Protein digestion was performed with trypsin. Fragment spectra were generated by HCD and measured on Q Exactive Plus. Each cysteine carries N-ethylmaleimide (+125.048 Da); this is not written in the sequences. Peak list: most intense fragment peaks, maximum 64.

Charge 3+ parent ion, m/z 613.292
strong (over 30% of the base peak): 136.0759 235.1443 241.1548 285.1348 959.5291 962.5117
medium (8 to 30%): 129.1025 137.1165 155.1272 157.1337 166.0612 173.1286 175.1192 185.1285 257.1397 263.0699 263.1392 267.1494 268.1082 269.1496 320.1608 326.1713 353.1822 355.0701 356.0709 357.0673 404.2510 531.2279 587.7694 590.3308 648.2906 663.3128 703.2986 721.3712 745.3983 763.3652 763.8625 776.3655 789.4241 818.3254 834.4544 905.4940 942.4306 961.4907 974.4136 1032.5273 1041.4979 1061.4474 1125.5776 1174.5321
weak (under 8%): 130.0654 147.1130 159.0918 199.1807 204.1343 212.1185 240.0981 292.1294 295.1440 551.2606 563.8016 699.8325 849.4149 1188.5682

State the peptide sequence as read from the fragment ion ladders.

With a charge of 3+, the precursor at m/z 613.292 amounts to 1836.854 Da as a neutral molecule.

y series read C-terminus first; origin at water plus a proton (19.018):
y1 175.1192: +156.1014 = R
y(n) 703.2986: +528.1794 = a gap of unknown composition
y(n) 818.3254: +115.0268 = D
y(n) 974.4136: +156.0882 = a gap that could be R, or G + V
y(n) 1061.4474: +87.0338 = S
y(n) 1174.5321: +113.0847 = L/I
From: last y ion; to: whole peptide (MH+); difference: 663.33 = a gap of unknown composition

The b series goes from the N-terminus, and its starting value is a proton (1.007):
b2 295.1440: +294.1367 = a mass that would fit F + F
b4 551.2606: +256.1166 = a mass that would fit Q + Q

Given the precursor mass, the b ion at 551.2606 and the y ion at 1174.5321 break bonds that are 113.08 apart: L/I

Partial sequence: <gap 294.1367><gap 256.1166>LLS<gap 156.0882>D<gap 528.1794>R. L stands for leucine or isoleucine, which have the same mass.

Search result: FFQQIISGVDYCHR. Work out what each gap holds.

Gap 294.1367 -> FF (294.137)
Gap 256.1166 -> QQ (256.117)
Gap 156.0882 -> GV (156.090)
Gap 528.1794 -> YC(nem)H (528.179)
Whole peptide: calculated 1836.862 Da, measured 1836.854.

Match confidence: fairly confident
Annotation: 136.0759 is Y immonium; 1061.4474 is y8; 267.1494 is a2; 818.3254 is y5; 974.4136 is y7; 1174.5321 is y9; 763.8625 is y12-NH3++; 703.2986 is y4; 531.2279 is y8++; 763.3652 is y12-H2O++; 587.7694 is y9++; 175.1192 is y1; 551.2606 is b4; 295.1440 is b2; 699.8325 is y11-NH3++